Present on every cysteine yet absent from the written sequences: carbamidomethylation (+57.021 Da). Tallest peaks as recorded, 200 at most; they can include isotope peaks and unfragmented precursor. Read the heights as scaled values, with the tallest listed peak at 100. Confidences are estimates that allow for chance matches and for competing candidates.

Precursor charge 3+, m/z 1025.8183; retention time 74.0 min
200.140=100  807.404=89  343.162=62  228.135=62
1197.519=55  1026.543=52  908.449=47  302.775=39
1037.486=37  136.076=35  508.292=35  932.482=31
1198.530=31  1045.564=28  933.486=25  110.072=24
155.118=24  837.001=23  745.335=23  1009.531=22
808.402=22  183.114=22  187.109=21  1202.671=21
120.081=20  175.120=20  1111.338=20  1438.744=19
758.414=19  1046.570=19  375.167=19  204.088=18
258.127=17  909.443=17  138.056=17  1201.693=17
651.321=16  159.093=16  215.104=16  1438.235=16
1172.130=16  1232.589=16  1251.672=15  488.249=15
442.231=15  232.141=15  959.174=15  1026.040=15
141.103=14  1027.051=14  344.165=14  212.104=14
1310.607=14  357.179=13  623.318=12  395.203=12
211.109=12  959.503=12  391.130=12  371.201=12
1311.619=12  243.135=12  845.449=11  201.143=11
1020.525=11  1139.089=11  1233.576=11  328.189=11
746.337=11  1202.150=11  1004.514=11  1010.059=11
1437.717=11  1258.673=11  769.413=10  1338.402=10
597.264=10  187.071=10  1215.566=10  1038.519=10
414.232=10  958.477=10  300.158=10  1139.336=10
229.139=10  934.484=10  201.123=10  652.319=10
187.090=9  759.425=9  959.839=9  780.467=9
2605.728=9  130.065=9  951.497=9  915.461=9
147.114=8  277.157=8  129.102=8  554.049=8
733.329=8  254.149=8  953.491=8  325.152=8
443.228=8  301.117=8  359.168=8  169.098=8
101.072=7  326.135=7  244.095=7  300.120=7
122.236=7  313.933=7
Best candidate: AWLENMPYNIYIGEAICETPSDLYGR - confident
Chemical formula: C138H203N33O43S2 | Theoretical neutral mass: 3074.4154 Da | Precursor error: +5.7 ppm | Matched intensity: 31% | Bonds covered: 14 of 25 | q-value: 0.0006
Identified fragments: 175.120: y1; 232.141: y2; 395.203: y3; 508.292: y4; 623.318: y5; 807.404: y7; 908.449: y8; 1037.486: y9; 1197.519: y10; 1310.607: y11; 258.127: b2; 371.201: b3; 745.335: b6; 1232.589: b10; 597.264: b5-NH3; 1215.566: b10-NH3; 300.120: internal PSD; 300.158: internal IGE; 357.179: internal LEN; 375.167: internal PYN; 391.130: internal CET; 488.249: internal PYNI; 136.076: imm(Y); 159.093: imm(W); 746.337: b6 isotope; 808.402: y7 isotope; 1198.530: y10 isotope; 1311.619: y11 isotope

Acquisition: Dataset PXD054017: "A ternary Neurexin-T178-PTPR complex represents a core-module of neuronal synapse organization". The study covers Mus musculus and Rattus norvegicus. enzyme=trypsin. Method used for fragmentation: HCD.